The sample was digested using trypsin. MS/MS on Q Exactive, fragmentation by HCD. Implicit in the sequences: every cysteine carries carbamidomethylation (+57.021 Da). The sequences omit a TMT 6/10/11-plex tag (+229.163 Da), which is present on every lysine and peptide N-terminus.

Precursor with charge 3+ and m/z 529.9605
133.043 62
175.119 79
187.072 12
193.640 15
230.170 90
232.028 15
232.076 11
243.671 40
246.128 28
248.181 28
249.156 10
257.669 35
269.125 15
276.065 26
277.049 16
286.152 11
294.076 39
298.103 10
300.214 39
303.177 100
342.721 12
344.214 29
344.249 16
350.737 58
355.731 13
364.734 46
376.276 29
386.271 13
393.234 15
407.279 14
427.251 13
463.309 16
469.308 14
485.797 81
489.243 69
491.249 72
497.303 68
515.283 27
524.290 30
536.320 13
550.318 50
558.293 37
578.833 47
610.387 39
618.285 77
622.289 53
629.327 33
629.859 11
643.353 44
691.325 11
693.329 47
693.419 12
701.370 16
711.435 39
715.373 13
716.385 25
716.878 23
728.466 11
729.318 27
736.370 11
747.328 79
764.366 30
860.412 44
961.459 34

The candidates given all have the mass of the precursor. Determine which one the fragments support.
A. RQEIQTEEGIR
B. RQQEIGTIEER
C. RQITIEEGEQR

Pick C, RQITIEEGEQR. A count of matched b and y ions gives 4 for A, 4 for B and 16 for C.

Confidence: high
Labelled peaks: [(175.119, "y1+"), (187.072, "int EG"), (193.640, "b1++"), (230.170, "cleaved tag"), (249.156, "b2-NH3++"), (257.669, "b2++"), (286.152, "y2-NH3+"), (303.177, "y2+"), (355.731, "b4-H2O++"), (364.734, "b4++"), (386.271, "b1+"), (485.797, "b6++"), (489.243, "y4+"), (497.303, "b2-NH3+"), (524.290, "precursor-NH3+++"), (550.318, "b7++"), (578.833, "b8++"), (610.387, "b3-NH3+"), (618.285, "y5+"), (643.353, "b9++"), (711.435, "b4-NH3+"), (728.466, "b4+"), (729.318, "y6-H2O+"), (747.328, "y6+"), (860.412, "y7+"), (961.459, "y8+")]